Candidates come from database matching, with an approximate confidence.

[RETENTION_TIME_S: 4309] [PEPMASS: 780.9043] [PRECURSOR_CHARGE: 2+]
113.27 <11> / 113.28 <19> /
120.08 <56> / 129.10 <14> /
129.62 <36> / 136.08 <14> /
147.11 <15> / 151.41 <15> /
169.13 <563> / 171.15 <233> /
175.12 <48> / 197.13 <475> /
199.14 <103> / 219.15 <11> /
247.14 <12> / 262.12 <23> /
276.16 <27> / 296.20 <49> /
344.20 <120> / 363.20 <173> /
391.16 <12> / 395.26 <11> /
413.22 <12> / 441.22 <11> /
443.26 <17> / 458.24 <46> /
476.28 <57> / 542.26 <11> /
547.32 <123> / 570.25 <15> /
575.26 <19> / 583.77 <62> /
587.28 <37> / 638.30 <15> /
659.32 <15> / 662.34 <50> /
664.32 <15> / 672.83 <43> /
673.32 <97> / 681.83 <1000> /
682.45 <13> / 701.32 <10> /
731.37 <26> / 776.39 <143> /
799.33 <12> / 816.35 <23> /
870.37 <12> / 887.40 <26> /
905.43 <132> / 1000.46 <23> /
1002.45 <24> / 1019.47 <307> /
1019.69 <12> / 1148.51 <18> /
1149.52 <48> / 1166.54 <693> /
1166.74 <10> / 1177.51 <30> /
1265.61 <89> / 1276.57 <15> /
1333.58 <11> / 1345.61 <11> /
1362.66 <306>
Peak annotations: 175.12 is y1, 276.16 is y2, 363.20 is y3, 476.28 is y4, 547.32 is y5, 662.34 is y6, 776.39 is y7, 905.43 is y8, 1019.47 is y9, 1166.54 is y10, 583.77 is y10^2, 1265.61 is y11, 1362.66 is y12, 681.83 is y12^2, 731.37 is y13^2, 199.14 is b2, 296.20 is b3, 395.26 is b4, 1002.45 is y9-17, 1149.52 is y10-17, 575.26 is y10-17^2, 672.83 is y12-18^2, 673.32 is y12-17^2, 171.15 is a2, 169.13 is int(VP-28), 197.13 is int(VP), 219.15 is int(VF-28), 247.14 is int(VF), 262.12 is int(FN), 344.20 is int(PVF), 391.16 is int(FNE), 443.26 is int(VPVF), 458.24 is int(PVFN), 587.28 is int(PVFNE), 120.08 is F immonium
Sequence: VVPVFNENDAISTR
Assignment confidence: 99%
Lower-ranked matches: none close
Formula: C68H109N19O23; Precursor error: -0.2 ppm; Explained intensity: 92%; Bond coverage: 13 of 13

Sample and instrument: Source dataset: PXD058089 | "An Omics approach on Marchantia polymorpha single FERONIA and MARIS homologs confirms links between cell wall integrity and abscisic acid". The sample is from Marchantia polymorpha. Conditions of this sample: run type: fraction series; material: thallus with rhizoids; pooled conditions: Tak-1, Tak-2, Mpfer-1, Mpmri-1; extract: strong cation exchange fractionation; fraction: SCX fraction 5. Proteins were digested with trypsin. Fragmentation by HCD; spectra measured on Q Exactive Plus.